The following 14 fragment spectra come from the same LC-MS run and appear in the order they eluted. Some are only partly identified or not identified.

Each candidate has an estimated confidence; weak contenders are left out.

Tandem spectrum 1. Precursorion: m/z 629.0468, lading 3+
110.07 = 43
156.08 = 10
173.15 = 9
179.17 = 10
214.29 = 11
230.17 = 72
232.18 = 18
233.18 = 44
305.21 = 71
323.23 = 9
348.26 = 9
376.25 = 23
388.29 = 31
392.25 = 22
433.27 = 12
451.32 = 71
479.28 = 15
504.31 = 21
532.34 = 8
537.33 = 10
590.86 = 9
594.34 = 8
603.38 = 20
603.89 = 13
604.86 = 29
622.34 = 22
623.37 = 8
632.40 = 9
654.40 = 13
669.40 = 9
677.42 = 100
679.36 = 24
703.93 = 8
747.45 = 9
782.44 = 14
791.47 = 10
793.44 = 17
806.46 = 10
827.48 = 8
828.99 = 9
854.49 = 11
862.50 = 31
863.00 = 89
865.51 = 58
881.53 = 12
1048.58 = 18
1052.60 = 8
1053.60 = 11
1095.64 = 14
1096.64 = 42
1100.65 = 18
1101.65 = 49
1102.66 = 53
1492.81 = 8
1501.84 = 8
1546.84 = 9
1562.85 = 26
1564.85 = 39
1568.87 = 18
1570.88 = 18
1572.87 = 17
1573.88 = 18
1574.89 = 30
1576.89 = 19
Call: [TMTpro]-SSE[Methyl]GPK[TMTpro]PEK[TMTpro] 0.90
Calculated monoisotopic mass: 1884.1138 Da | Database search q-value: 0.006
Marked peaks: [(451.32, "y1"), (677.42, "y3"), (603.89, "y5^2+"), (632.40, "y6^2+"), (703.93, "y7^2+"), (747.45, "y8^2+"), (392.25, "b1"), (479.28, "b2"), (622.34, "b3"), (679.36, "b4"), (604.86, "b6^2+"), (594.34, "a3"), (623.37, "precursor-NH3^3+"), (305.21, "whole tag")]

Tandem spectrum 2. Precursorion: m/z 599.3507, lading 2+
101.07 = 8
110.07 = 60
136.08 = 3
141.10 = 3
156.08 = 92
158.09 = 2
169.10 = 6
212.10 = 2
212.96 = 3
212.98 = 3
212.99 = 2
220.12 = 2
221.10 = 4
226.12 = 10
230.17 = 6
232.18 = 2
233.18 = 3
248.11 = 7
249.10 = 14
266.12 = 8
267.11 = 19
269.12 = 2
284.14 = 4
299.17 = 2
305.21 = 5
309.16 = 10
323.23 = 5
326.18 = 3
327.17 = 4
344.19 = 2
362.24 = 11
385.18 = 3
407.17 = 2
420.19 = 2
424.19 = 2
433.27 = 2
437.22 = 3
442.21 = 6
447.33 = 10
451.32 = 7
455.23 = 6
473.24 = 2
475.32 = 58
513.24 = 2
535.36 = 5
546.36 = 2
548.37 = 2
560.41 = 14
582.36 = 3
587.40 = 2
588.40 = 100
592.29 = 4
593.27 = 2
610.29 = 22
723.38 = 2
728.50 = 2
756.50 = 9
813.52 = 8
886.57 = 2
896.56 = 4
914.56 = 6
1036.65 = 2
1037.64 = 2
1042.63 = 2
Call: [TMTpro]-GLIPAGTQH 0.99
Calculated monoisotopic mass: 1196.6838 Da | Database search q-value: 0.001 | Specificity: one end was not made by the enzyme
Marked peaks: [(156.08, "y1"), (284.14, "y2"), (385.18, "y3"), (442.21, "y4"), (513.24, "y5"), (610.29, "y6"), (723.38, "y7"), (362.24, "b1"), (475.32, "b2"), (588.40, "b3"), (756.50, "b5"), (813.52, "b6"), (914.56, "b7"), (266.12, "y2-H2O"), (267.11, "y2-NH3"), (424.19, "y4-H2O"), (592.29, "y6-H2O"), (593.27, "y6-NH3"), (896.56, "b7-H2O"), (447.33, "a2"), (560.41, "a3"), (728.50, "a5"), (886.57, "a7"), (141.10, "internal PA-CO"), (169.10, "internal PA"), (226.12, "internal PAG"), (327.17, "internal PAGT"), (455.23, "internal PAGTQ"), (101.07, "immonium Q"), (110.07, "immonium H"), (305.21, "whole tag")]

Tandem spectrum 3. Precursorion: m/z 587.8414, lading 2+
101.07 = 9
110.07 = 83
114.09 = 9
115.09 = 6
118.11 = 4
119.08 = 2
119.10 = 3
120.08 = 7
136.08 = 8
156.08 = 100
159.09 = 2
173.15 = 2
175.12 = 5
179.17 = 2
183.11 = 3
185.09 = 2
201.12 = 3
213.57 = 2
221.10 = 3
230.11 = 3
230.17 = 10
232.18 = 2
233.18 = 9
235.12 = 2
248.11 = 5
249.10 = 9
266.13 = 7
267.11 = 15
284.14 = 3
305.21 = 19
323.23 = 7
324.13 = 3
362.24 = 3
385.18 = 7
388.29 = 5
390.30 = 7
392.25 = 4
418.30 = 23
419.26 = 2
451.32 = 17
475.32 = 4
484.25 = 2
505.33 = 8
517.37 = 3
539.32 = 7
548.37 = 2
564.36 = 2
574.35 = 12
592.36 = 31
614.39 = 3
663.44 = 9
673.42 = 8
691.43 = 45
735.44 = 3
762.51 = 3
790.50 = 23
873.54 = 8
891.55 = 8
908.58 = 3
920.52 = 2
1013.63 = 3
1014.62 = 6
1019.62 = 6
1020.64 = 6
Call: [TMTpro]-LSSVVTQH 0.99
Calculated monoisotopic mass: 1173.6678 Da | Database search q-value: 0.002 | Specificity: one end was not made by the enzyme
Marked peaks: [(156.08, "y1"), (284.14, "y2"), (385.18, "y3"), (484.25, "y4"), (418.30, "b1"), (505.33, "b2"), (592.36, "b3"), (691.43, "b4"), (790.50, "b5"), (891.55, "b6"), (1019.62, "b7"), (266.13, "y2-H2O"), (267.11, "y2-NH3"), (574.35, "b3-H2O"), (673.42, "b4-H2O"), (873.54, "b6-H2O"), (390.30, "a1"), (564.36, "a3"), (663.44, "a4"), (762.51, "a5"), (183.11, "internal VT-H2O"), (201.12, "internal VT"), (230.11, "internal TQ"), (101.07, "immonium Q"), (110.07, "immonium H"), (305.21, "whole tag")]

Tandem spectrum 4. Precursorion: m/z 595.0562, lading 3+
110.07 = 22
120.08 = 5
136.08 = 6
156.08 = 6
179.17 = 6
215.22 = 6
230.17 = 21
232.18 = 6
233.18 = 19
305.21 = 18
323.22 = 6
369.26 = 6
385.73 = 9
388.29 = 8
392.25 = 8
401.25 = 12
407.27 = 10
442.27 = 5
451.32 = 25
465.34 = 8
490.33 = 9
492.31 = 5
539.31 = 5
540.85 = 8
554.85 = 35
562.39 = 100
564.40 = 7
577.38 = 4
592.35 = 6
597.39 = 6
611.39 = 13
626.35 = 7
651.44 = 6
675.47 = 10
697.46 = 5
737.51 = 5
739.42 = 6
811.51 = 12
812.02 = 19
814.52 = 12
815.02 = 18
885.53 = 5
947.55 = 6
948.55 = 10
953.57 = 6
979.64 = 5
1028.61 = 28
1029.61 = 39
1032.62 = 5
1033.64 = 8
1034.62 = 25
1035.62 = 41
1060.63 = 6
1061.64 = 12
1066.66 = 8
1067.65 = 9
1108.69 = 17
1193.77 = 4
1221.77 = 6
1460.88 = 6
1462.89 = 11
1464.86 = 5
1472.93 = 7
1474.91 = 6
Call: unidentified

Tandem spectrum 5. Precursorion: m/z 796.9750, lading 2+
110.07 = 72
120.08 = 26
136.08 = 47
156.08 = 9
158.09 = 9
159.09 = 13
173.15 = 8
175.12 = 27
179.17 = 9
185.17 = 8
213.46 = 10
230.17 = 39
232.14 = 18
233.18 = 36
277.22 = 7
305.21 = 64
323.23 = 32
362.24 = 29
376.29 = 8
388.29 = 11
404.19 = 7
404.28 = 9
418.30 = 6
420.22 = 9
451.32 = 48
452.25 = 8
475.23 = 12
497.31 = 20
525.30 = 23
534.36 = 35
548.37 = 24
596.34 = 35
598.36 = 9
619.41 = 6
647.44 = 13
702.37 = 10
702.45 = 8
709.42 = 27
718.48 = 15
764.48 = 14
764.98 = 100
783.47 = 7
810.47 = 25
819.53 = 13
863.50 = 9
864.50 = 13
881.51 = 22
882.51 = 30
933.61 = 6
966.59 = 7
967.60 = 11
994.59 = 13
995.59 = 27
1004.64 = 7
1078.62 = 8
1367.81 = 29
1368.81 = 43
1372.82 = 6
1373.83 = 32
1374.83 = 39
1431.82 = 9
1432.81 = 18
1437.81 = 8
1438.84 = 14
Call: [TMTpro]-GYALTAIM[Oxidation]K[TMTpro] as its M+1 isotope 0.95
Calculated monoisotopic mass: 1590.9300 Da | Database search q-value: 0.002
Marked peaks: [(451.32, "y1"), (598.36, "y2"), (362.24, "b1"), (525.30, "b2"), (596.34, "b3"), (709.42, "b4"), (810.47, "b5"), (881.51, "b6"), (994.59, "b7"), (534.36, "y2-CH4SO"), (647.44, "y3-CH4SO"), (718.48, "y4-CH4SO"), (819.53, "y5-CH4SO"), (863.50, "b6-H2O"), (497.31, "a2"), (764.48, "precursor-CH4SO^2+"), (136.08, "immonium Y"), (305.21, "whole tag"), (764.98, "precursor-CH4SO^2+ iso1"), (864.50, "b6-H2O iso1"), (882.51, "b6 iso1"), (995.59, "b7 iso1")]

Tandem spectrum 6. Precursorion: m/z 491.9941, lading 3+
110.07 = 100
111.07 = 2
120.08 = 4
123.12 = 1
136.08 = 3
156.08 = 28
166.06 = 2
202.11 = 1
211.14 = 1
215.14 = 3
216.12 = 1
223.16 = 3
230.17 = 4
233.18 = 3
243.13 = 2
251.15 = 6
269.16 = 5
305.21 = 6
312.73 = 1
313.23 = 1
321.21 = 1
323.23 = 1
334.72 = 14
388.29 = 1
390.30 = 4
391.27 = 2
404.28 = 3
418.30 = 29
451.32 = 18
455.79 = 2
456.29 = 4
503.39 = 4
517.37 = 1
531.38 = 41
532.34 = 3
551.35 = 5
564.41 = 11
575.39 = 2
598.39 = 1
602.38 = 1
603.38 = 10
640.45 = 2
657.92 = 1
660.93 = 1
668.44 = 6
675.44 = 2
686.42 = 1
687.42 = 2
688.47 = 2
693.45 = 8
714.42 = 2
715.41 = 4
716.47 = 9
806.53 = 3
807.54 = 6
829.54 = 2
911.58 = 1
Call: not identified

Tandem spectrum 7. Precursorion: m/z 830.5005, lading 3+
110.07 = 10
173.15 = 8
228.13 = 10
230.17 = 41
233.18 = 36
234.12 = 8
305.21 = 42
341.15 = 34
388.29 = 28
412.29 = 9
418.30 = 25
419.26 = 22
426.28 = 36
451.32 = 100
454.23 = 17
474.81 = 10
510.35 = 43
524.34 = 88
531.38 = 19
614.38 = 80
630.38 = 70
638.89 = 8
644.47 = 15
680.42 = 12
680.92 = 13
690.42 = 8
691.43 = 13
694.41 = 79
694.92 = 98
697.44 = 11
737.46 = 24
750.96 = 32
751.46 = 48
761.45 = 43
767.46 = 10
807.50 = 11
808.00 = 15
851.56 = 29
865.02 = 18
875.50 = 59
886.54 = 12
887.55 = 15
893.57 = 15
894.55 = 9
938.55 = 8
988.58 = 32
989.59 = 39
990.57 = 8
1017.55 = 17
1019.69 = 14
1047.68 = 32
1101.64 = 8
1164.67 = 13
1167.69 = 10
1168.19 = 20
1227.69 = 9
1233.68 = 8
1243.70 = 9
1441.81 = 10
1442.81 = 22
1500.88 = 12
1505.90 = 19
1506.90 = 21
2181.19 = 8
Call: [TMTpro]-NK[TMTpro]PVPDQIINFYK[TMTpro] as its M+1 isotope 0.99
Calculated monoisotopic mass: 2487.4671 Da | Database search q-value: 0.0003
Marked peaks: [(451.32, "y1"), (614.38, "y2"), (761.45, "y3"), (875.50, "y4"), (988.58, "y5"), (1441.81, "y9"), (419.26, "b1"), (851.56, "b2"), (426.28, "b2^2+"), (474.81, "b3^2+"), (1047.68, "b4"), (524.34, "b4^2+"), (630.38, "b6^2+"), (694.41, "b7^2+"), (750.96, "b8^2+"), (807.50, "b9^2+"), (1019.69, "a4"), (228.13, "internal IN"), (341.15, "internal PDQ"), (454.23, "internal PDQI"), (305.21, "whole tag"), (694.92, "b7^2+ iso1"), (751.46, "b8^2+ iso1"), (808.00, "b9^2+ iso1"), (989.59, "y5 iso1"), (1442.81, "y9 iso1")]

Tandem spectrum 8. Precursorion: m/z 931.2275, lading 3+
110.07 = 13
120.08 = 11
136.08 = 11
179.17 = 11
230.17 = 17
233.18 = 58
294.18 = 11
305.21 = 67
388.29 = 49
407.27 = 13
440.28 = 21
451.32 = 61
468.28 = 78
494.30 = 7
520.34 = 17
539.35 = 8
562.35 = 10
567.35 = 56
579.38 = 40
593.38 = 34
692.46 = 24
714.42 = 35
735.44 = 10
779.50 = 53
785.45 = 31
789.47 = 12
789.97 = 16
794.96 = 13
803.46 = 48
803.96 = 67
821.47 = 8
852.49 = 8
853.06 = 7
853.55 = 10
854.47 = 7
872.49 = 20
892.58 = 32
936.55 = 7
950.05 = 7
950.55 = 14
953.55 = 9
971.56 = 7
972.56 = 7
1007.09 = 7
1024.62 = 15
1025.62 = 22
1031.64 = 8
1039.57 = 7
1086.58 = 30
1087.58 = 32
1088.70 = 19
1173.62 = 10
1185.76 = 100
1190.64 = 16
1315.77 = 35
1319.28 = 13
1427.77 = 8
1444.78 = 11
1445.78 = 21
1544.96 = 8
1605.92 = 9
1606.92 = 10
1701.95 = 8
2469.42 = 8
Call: [TMTpro]-YVFASVDSK[TMTpro]PPVISLQK[TMTpro] as its M+1 isotope 0.99
Calculated monoisotopic mass: 2789.6513 Da | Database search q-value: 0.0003
Marked peaks: [(451.32, "y1"), (579.38, "y2"), (692.46, "y3"), (779.50, "y4"), (892.58, "y5"), (1088.70, "y7"), (1185.76, "y8"), (593.38, "y8^2+"), (468.28, "b1"), (567.35, "b2"), (714.42, "b3"), (785.45, "b4"), (872.49, "b5"), (971.56, "b6"), (1086.58, "b7"), (1173.62, "b8"), (1605.92, "b9"), (803.46, "b9^2+"), (950.05, "b12^2+"), (562.35, "y2-NH3"), (854.47, "b5-H2O"), (953.55, "b6-H2O"), (440.28, "a1"), (539.35, "a2"), (294.18, "internal PPV"), (407.27, "internal PPVI"), (494.30, "internal PPVIS"), (520.34, "internal SK[TMTpro]"), (120.08, "immonium F"), (136.08, "immonium Y"), (305.21, "whole tag"), (803.96, "b9^2+ iso1"), (950.55, "b12^2+ iso1"), (972.56, "b6 iso1"), (1087.58, "b7 iso1"), (1606.92, "b9 iso1")]

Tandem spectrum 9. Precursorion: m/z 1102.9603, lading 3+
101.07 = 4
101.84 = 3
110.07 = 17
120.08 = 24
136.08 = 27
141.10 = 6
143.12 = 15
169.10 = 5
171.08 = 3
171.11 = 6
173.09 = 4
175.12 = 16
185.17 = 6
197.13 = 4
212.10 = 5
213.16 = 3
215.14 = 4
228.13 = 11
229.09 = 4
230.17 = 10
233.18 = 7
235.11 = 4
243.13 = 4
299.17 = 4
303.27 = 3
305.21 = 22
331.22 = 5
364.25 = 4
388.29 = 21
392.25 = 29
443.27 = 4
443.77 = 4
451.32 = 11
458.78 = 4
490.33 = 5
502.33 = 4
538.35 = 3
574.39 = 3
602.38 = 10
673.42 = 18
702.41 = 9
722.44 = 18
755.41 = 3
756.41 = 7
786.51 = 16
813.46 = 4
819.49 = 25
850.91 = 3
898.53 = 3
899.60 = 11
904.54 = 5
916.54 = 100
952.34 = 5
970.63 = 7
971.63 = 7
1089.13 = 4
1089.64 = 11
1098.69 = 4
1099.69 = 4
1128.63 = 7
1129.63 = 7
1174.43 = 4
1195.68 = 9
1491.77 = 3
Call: [TMTpro]-SPLALLAQTC[Carbamidomethyl]SQ[Deamidated]IGK[TMTpro]PDPPPSSK[TMTpro] as its M+1 isotope 0.75 / [TMTpro]-SPLALLAQTC[Carbamidomethyl]SQIGK[TMTpro]PDPPPSSK[TMTpro] as its M+2 isotope 0.10 / none of these 0.15
Marked peaks, taking the likeliest candidate: [(451.32, "y1"), (538.35, "y2"), (722.44, "y4"), (819.49, "y5"), (916.54, "y6"), (458.78, "y6^2+"), (1128.63, "y8"), (392.25, "b1"), (602.38, "b3"), (673.42, "b4"), (786.51, "b5"), (899.60, "b6"), (970.63, "b7"), (1098.69, "b8"), (1195.68, "b17^2+"), (898.53, "y6-H2O"), (364.25, "a1"), (574.39, "a3"), (143.12, "internal IG-CO"), (171.11, "internal IG"), (215.14, "internal Q[Deamidated]I-CO"), (243.13, "internal Q[Deamidated]I"), (490.33, "internal GK[TMTpro]"), (702.41, "internal GK[TMTpro]PD"), (101.07, "immonium Q"), (305.21, "whole tag"), (971.63, "b7 iso1"), (1099.69, "b8 iso1"), (1129.63, "y8 iso1")]

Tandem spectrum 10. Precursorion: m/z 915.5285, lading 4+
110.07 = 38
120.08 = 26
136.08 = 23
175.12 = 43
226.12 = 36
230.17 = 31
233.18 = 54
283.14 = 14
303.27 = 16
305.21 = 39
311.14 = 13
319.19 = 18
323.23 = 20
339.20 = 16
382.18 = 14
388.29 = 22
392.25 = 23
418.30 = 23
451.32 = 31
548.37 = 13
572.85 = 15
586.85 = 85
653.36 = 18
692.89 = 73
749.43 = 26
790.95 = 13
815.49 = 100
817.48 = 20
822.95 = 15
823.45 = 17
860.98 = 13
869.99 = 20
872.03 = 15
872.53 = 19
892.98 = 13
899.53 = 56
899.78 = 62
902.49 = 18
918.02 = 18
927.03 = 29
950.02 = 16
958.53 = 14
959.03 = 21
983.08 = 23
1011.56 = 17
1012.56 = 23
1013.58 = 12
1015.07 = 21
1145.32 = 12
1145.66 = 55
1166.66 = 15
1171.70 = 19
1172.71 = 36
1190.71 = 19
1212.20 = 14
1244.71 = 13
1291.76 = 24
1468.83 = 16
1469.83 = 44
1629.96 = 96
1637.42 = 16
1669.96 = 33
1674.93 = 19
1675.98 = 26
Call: [TMTpro]-SNFSK[TMTpro]PDLM[Oxidation]ASLLPQLTGAENVLK[TMTpro]R as its M+1 isotope 0.90
Calculated monoisotopic mass: 3657.0745 Da | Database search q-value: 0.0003
Marked peaks: [(175.12, "y1"), (1190.71, "y8"), (1291.76, "y9"), (1629.96, "y12"), (815.49, "y12^2+"), (872.03, "y13^2+"), (392.25, "b1"), (653.36, "b3"), (586.85, "b5^2+"), (692.89, "b7^2+"), (749.43, "b8^2+"), (822.95, "b9^2+"), (958.53, "b12^2+"), (1015.07, "b13^2+"), (892.98, "b11-H2O^2+"), (950.02, "b12-NH3^2+"), (339.20, "internal LPQ"), (120.08, "immonium F"), (305.21, "whole tag"), (823.45, "b9^2+ iso1"), (872.53, "y13^2+ iso1"), (959.03, "b12^2+ iso1")]

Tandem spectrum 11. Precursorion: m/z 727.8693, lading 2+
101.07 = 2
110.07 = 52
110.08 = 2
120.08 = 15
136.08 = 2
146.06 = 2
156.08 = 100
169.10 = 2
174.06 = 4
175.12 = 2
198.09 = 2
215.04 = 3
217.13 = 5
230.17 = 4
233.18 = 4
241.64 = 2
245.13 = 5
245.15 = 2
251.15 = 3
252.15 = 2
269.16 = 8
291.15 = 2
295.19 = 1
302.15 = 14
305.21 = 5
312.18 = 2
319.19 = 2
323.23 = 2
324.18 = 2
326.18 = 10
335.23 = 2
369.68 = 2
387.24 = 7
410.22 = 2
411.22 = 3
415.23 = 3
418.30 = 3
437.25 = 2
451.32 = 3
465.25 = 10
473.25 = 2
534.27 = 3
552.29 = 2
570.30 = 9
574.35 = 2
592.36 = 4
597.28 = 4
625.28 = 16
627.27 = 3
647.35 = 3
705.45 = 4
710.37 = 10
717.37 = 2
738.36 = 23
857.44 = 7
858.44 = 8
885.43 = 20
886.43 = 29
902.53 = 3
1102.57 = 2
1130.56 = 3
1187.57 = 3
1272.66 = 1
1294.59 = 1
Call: [TMTpro]-C[Carbamidomethyl]C[Carbamidomethyl]LFPFGLH 0.99
Calculated monoisotopic mass: 1453.7171 Da | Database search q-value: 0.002 | Specificity: one end was not made by the enzyme
Marked peaks: [(156.08, "y1"), (269.16, "y2"), (326.18, "y3"), (473.25, "y4"), (570.30, "y5"), (717.37, "y6"), (465.25, "b1"), (625.28, "b2"), (738.36, "b3"), (885.43, "b4"), (251.15, "y2-H2O"), (437.25, "a1"), (597.28, "a2"), (710.37, "a3"), (857.44, "a4"), (217.13, "internal FP-CO"), (245.13, "internal FP"), (302.15, "internal PFG"), (415.23, "internal PFGL"), (110.07, "immonium H"), (120.08, "immonium F"), (305.21, "whole tag")]

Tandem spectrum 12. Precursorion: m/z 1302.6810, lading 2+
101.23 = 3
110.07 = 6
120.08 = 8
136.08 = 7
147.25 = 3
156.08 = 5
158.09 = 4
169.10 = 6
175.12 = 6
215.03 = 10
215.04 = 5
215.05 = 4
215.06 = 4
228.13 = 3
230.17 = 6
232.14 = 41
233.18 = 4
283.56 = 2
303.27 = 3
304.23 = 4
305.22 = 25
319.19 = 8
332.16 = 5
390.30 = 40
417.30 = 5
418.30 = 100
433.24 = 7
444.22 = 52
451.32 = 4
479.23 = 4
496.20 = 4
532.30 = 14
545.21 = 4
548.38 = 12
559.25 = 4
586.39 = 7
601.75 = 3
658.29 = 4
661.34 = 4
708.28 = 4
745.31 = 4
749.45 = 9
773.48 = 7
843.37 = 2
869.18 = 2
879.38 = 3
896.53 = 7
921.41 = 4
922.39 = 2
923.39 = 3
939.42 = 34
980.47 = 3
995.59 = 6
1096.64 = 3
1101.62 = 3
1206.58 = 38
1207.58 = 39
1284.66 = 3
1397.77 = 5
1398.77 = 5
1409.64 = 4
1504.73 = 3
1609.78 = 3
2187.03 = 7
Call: [TMTpro]-IPAYFVTVSDPAVPPGEDPDGR as its M+1 isotope 0.90
Calculated monoisotopic mass: 2602.3240 Da | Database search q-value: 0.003
Marked peaks: [(175.12, "y1"), (232.14, "y2"), (444.22, "y4"), (559.25, "y5"), (745.31, "y7"), (939.42, "y9"), (1206.58, "y12"), (418.30, "b1"), (586.39, "b3"), (749.45, "b4"), (896.53, "b5"), (995.59, "b6"), (1096.64, "b7"), (1397.77, "b10"), (158.09, "y1-NH3"), (921.41, "y9-H2O"), (922.39, "y9-NH3"), (390.30, "a1"), (169.10, "internal PA"), (332.16, "internal PAY"), (479.23, "internal PAYF"), (496.20, "internal PPGED"), (120.08, "immonium F"), (136.08, "immonium Y"), (305.22, "whole tag"), (923.39, "y9-NH3 iso1"), (1207.58, "y12 iso1"), (1398.77, "b10 iso1")]

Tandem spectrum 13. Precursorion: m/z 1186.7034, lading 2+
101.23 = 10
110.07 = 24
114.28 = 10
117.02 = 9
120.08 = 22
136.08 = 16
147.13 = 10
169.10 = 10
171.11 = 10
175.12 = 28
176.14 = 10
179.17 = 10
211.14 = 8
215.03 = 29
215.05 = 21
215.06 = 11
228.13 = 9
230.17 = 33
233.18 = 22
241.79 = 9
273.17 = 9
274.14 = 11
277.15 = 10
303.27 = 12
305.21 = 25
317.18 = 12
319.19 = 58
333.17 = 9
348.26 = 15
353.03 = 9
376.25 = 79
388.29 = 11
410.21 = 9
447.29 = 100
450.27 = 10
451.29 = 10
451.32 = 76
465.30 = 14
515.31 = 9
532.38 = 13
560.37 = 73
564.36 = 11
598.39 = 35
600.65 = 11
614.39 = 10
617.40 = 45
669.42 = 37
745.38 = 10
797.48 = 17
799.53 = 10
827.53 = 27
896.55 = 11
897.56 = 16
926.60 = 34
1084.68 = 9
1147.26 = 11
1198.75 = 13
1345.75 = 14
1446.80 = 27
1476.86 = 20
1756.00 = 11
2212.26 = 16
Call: [TMTpro]-AALGPLVTGLYDVQAFK[TMTpro] as its M+1 isotope 0.99
Calculated monoisotopic mass: 2370.3808 Da | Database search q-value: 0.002
Marked peaks: [(451.32, "y1"), (598.39, "y2"), (669.42, "y3"), (797.48, "y4"), (896.55, "y5"), (376.25, "b1"), (447.29, "b2"), (560.37, "b3"), (617.40, "b4"), (827.53, "b6"), (926.60, "b7"), (1084.68, "b9"), (1756.00, "b15-H2O"), (348.26, "a1"), (532.38, "a3"), (799.53, "a6"), (171.11, "internal LG"), (211.14, "internal PL"), (228.13, "internal VQ"), (120.08, "immonium F"), (136.08, "immonium Y"), (305.21, "whole tag"), (897.56, "y5 iso1")]

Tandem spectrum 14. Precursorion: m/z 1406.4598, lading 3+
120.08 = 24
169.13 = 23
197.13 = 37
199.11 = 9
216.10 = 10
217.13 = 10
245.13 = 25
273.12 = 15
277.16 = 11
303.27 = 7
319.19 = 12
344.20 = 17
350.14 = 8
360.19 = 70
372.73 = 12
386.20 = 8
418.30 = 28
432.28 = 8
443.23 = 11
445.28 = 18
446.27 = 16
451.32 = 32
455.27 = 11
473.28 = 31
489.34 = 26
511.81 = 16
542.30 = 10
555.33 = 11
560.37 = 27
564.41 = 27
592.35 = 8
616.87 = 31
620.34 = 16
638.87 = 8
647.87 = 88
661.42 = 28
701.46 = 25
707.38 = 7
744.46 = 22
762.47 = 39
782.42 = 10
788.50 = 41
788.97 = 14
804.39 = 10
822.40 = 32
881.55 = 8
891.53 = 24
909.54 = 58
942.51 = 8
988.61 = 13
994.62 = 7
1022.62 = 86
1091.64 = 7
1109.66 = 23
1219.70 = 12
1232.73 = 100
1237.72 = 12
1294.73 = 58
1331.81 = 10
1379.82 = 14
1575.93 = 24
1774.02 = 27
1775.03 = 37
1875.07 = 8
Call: [TMTpro]-LAATTFISQGIPVYLFSDITPTPFVPFTVSHLK[TMTpro] as its M+1 isotope 0.99
Calculated monoisotopic mass: 4215.3521 Da | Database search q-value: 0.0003
Marked peaks: [(451.32, "y1"), (564.41, "y2"), (701.46, "y3"), (788.50, "y4"), (988.61, "y6"), (1232.73, "y8"), (616.87, "y8^2+"), (1331.81, "y9"), (1575.93, "y11"), (1774.02, "y13"), (1875.07, "y14"), (418.30, "b1"), (489.34, "b2"), (560.37, "b3"), (661.42, "b4"), (762.47, "b5"), (909.54, "b6"), (1022.62, "b7"), (1109.66, "b8"), (1237.72, "b9"), (1294.73, "b10"), (744.46, "b5-H2O"), (891.53, "b6-H2O"), (1091.64, "b8-H2O"), (1219.70, "b9-H2O"), (881.55, "a6"), (994.62, "a7"), (169.13, "internal PV-CO"), (197.13, "internal PV"), (199.11, "internal TP"), (216.10, "internal SQ"), (217.13, "internal PF-CO"), (245.13, "internal PF"), (273.12, "internal SQG"), (277.16, "internal YL"), (344.20, "internal PFV"), (350.14, "internal FSD"), (360.19, "internal PVY"), (386.20, "internal ISQG"), (443.23, "internal PTPF"), (473.28, "internal IPVY"), (542.30, "internal PTPFV"), (620.34, "internal PVYLF"), (707.38, "internal PVYLFS"), (120.08, "immonium F"), (1775.03, "y13 iso1")]

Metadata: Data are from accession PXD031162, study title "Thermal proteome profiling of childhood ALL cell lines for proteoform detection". The analysed material came from Homo sapiens. Recorded for this sample: material: cells; health: childhood B cell precursor acute lymphoblastic leukemia; extract: soluble protein after heat treatment; fraction: 55. The proteins had been digested by trypsin. Fragmentation was carried out by HCD, with Q Exactive HF as the instrument.